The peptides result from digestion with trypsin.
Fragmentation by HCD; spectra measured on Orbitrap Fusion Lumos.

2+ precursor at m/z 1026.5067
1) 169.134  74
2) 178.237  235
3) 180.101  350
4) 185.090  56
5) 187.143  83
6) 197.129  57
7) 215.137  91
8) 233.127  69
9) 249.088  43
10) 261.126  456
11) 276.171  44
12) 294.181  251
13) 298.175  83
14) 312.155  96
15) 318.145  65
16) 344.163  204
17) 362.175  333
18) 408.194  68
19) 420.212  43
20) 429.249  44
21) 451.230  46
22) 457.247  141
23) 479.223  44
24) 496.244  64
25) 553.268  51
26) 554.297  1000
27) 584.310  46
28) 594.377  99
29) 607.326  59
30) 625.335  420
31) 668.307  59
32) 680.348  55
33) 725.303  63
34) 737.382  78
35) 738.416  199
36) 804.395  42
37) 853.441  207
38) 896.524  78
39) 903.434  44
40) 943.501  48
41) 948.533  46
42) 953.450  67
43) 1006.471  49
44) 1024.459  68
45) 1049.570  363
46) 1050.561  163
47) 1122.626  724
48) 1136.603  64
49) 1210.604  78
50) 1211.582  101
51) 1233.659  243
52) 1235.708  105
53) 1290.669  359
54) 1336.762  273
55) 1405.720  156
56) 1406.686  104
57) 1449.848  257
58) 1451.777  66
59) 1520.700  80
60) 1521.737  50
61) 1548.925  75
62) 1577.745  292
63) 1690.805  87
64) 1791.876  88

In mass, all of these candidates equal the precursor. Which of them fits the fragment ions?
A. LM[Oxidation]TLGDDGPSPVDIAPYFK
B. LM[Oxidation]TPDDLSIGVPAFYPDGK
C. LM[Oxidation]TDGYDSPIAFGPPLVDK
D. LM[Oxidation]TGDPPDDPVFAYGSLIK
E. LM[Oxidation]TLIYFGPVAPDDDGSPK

A.

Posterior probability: 99%
Ion assignments:
  554.297 y4
  261.126 b2
  625.335 y5
  1049.570 y9
  1290.669 y12
  362.175 b3
  1577.745 y15
  294.181 y2
  1233.659 y11
  853.441 y7
  344.163 b3-H2O
  738.416 y6
  1405.720 y13
  457.247 y3
  312.155 PVD internal
  215.137 TL internal
  1791.876 y17
  1690.805 y16
  298.175 b3-CH4SO
  187.143 TL-CO internal
  1520.700 y14
  233.127 a2
  408.194 PYF internal
  1136.603 y10
  197.129 b2-CH4SO
  185.090 PS internal
  276.171 y2-H2O
  249.088 M[Oxidation]T internal